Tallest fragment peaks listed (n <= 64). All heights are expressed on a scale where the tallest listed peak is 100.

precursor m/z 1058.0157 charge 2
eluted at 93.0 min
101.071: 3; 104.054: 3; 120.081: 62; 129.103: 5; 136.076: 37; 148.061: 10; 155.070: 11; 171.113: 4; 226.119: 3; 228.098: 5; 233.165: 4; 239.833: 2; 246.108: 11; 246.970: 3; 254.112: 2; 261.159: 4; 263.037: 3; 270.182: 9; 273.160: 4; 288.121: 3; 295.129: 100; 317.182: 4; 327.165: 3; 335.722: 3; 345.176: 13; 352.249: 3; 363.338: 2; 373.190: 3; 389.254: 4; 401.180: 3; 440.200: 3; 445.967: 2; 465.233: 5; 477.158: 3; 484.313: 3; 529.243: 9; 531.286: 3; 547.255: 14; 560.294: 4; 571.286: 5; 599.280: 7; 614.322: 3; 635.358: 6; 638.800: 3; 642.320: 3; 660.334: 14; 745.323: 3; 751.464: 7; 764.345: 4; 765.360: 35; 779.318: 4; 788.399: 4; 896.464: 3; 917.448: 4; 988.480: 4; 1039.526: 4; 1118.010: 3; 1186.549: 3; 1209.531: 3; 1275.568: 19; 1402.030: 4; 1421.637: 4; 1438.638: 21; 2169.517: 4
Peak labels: imm Q = 101.071; imm M = 104.054; imm F = 120.081; imm Y = 136.076; y1 = 148.061; internal-AV = 171.113; b3-H2O = 228.098; internal-LF-CO = 233.165; b3 = 246.108; internal-LF = 261.159; internal-LVG = 270.182; internal-EAS = 288.121; y2 = 295.129; a4 = 317.182; b4-H2O = 327.165; b4 = 345.176; internal-AVMA = 373.190; y4 = 465.233; b6-H2O = 529.243; b6 = 547.255; b7-H2O = 642.320; b7 = 660.334; b8 = 788.399; b9 = 917.448; b10 = 988.480; b12-H2O = 1186.549; b13 = 1275.568; b14-NH3 = 1421.637; b14 = 1438.638
Shortlist:
#1 SSAVMALQEASEAYLVGLFE (confidence 0.99)
PTMs: none; Formula: C94H147N21O32S; Theoretical neutral mass: 2114.0242 Da; Precursor error: -3.5 ppm; Bond coverage: 12 of 19; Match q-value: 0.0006; Observed mass: 2114.017 Da

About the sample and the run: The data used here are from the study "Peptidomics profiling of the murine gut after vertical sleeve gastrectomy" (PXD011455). Sample source (organism): Mus musculus. Experimental condition: extract: 80% acetonitrile supernatant, HLB solid phase extraction, reduced and alkylated peptides. Enzyme field: none; sample not digested. Spectra from Q Exactive.